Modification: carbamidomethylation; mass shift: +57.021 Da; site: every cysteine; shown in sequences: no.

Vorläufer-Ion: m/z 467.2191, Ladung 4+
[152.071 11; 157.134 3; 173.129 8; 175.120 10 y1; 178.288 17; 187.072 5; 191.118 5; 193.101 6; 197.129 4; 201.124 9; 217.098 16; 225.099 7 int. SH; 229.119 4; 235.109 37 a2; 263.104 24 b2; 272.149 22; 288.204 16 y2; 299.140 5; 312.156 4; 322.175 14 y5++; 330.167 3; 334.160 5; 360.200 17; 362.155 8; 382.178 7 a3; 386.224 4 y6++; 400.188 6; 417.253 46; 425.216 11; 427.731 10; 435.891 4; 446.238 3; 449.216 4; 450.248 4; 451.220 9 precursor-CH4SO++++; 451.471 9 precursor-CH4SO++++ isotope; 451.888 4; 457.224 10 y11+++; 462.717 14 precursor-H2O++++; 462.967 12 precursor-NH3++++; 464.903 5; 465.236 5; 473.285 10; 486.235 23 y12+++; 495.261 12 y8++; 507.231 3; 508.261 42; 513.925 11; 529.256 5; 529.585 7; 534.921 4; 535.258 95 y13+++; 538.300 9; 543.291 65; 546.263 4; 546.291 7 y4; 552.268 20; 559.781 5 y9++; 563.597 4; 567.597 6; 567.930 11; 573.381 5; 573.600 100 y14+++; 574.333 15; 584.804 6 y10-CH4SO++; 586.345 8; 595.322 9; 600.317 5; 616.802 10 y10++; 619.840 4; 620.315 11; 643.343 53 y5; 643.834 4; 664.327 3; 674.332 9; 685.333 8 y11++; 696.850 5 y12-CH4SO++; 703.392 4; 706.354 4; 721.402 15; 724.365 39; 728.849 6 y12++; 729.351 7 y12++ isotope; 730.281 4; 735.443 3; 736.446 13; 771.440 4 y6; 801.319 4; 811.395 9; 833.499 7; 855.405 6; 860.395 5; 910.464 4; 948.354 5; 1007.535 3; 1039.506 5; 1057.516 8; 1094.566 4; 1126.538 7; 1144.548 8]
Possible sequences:
- FDFSHNEAM(+15.99)KPEEIR: 99%
Mods: oxidation on M9; Calculated mass: 1864.8414 Da; Precursor error: +3.2 ppm; Intensity explained: 43%; Cleavages seen: 12 of 14; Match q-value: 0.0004; Protein: Alanine--tRNA ligase (alaS, Q8X3W8); Species: Escherichia coli; Neutral mass: 1864.847 Da; Residues whose order the peaks leave open: A8-M9

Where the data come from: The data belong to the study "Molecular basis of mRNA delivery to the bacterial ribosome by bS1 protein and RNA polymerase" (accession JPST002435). Origin (species): Escherichia coli. Sample conditions: fraction: peptide SEC fraction 11. Protease: trypsin. Tandem mass spectra were obtained on Orbitrap Fusion Lumos by means of HCD fragmentation.